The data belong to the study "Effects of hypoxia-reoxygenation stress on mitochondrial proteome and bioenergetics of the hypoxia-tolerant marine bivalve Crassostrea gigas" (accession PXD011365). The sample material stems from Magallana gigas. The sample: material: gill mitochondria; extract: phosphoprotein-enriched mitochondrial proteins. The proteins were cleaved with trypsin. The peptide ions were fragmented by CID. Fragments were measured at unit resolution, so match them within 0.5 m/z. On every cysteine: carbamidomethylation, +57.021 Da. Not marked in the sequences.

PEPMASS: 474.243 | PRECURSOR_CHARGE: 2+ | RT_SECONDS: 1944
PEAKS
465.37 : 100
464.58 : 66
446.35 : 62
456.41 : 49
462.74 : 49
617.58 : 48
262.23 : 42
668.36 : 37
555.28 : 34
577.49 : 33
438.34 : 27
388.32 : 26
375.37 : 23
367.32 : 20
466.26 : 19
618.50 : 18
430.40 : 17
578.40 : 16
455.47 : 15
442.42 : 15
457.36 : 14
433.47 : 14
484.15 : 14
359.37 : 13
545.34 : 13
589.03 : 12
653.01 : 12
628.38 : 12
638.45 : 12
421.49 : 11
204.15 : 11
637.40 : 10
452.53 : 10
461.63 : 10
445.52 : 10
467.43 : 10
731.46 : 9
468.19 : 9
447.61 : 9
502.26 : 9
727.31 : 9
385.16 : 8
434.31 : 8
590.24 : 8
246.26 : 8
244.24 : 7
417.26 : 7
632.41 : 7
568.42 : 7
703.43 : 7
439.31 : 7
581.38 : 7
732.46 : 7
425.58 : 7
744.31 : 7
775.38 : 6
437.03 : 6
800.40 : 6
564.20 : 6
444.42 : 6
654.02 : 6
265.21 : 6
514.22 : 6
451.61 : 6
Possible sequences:
1) EDASVAISR (secure, 99%)
Mods: none
Molecular formula: C38H66N12O16
Calculated monoisotopic mass: 946.4720 Da
Matched intensity: 32%
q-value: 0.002
Precursor neutral mass: 946.471 Da
Order not fixed by the main ion series: E1-D2, S8-R9
Fragment ions: {"262.23": "y2", "375.37": "y3", "446.35": "y4", "545.34": "y5", "632.41": "y6", "703.43": "y7", "502.26": "b5", "244.24": "y2-H2O", "800.40": "y8-H2O", "385.16": "b4-H2O", "555.28": "b6-H2O", "668.36": "b7-H2O", "465.37": "p-H2O++"}